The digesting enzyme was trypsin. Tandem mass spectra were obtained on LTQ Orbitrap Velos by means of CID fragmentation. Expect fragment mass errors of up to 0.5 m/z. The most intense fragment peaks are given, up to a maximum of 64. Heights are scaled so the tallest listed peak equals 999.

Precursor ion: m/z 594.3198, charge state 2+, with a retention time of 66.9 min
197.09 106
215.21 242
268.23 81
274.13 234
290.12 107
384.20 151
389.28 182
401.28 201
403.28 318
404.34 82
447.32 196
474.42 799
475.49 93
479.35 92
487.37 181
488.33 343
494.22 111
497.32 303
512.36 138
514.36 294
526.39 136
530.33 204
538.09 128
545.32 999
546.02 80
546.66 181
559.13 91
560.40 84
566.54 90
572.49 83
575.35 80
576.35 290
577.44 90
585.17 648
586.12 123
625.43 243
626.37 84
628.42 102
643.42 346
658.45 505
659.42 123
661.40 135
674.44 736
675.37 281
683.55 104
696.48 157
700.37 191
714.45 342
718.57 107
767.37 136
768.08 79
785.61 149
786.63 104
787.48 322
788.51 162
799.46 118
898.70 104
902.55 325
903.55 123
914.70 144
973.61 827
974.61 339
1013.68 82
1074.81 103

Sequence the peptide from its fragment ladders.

A neutral mass of 1186.625 Da follows from the precursor at m/z 594.3198 with charge 2+.

From a start of water plus a proton (19.018), the y ions read from the C-terminal end:
y2 274.13: +255.11 = a gap (could be R + V, in either order)
y3 403.28: +129.15 = E
y4 474.42: +71.14 = A
y5 545.32: +70.90 = A
y6 658.45: +113.13 = L/I
y7 787.48: +129.03 = E
y8 902.55: +115.07 = D
y9 973.61: +71.06 = A
Gap between the last y ion and the whole peptide (MH+): 214.02 = a gap (could be D + V, or L/I + T, in either order)

b series (read from the N-terminus; start 1.007, a proton):
b2 215.21: +214.20 = a gap (could be D + V, or L/I + T, in either order)
b? 401.28: +186.07 = a gap (could be W, or A + D, or E + G, or S + V, in either order)
b? 530.33: +129.05 = E
b? 643.42: +113.09 = L/I
b? 714.45: +71.03 = A
b? 785.61: +71.16 = A
b? 1013.68: +228.07 = a gap (could be D + L/I, or E + V, or M + P, or N + N, in either order)
MH+ minus water minus the last b ion: 155.94 = R

Given the precursor mass, the b ion at 1013.68 and the y ion at 274.13 break bonds that are 99.17 apart: V

Result: (214.20 Da)ADELAAEVR, incomplete where a mass is shown. Leu and Ile weigh the same, so both are written L.

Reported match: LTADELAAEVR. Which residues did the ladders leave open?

- LT: calculated 214.132, observed 214.20
Calculated mass 1186.619 Da; observed 1186.625 Da.

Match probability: 99%
Peak identities: 545.32 is y5; 973.61 is y9; 474.42 is y4; 585.17 is p-H2O++; 658.45 is y6; 643.42 is b6; 714.45 is b7; 974.61 is y9 13C; 902.55 is y8; 787.48 is y7; 403.28 is y3; 625.43 is b6-H2O; 215.21 is b2; 274.13 is y2; 530.33 is b5; 401.28 is b4; 487.37 is y9++; 788.51 is y7 13C; 696.48 is b7-H2O; 785.61 is b8; 512.36 is b5-H2O; 767.37 is b8-H2O; 538.09 is y10++; 903.55 is y8 13C; 659.42 is y6 13C; 475.49 is y4 13C; 626.37 is b6-H2O 13C; 1013.68 is b10; 404.34 is y3 13C; 268.23 is b3-H2O